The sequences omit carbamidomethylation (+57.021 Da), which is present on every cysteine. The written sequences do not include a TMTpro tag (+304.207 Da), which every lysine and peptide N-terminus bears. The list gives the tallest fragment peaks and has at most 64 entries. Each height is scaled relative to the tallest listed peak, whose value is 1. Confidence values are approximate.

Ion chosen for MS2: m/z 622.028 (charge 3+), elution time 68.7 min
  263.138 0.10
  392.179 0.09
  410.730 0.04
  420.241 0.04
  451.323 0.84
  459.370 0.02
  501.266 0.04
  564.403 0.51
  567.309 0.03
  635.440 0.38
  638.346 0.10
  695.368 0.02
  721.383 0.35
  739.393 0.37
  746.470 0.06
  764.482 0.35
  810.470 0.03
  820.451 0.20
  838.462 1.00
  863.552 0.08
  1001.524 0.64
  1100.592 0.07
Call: DFATVYVEAIK, probability 99%
PTMs: only the fixed ones
Explained intensity: 98%
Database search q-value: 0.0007
Protein: Apolipoprotein A-I (APOA1, P15497)
Location: 36-46
Stretches of unproven order: none
Peaks accounted for:
451.323  y1
564.403  y2
635.440  y3
764.482  y4
863.552  y5
420.241  b1
567.309  b2
638.346  b3
739.393  b4
838.462  b5
1001.524  b6
1100.592  b7
746.470  y4-18
721.383  b4-18
820.451  b5-18
810.470  a5
263.138  internal-VY
392.179  internal-YVE

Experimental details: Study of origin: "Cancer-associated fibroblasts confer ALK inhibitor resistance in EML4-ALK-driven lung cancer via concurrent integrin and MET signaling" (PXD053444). The sample analysed here came from Homo sapiens. Conditions of this sample: run type: fraction series; extract: whole proteome (no phospho-enrichment); tmt channels: vehicle (DMSO) or ALK inhibitor (AL1), monoculture or coculture with fibroblasts, 4 replicates each; fraction: 17. The protease used was trypsin. The peptides were measured on Q Exactive.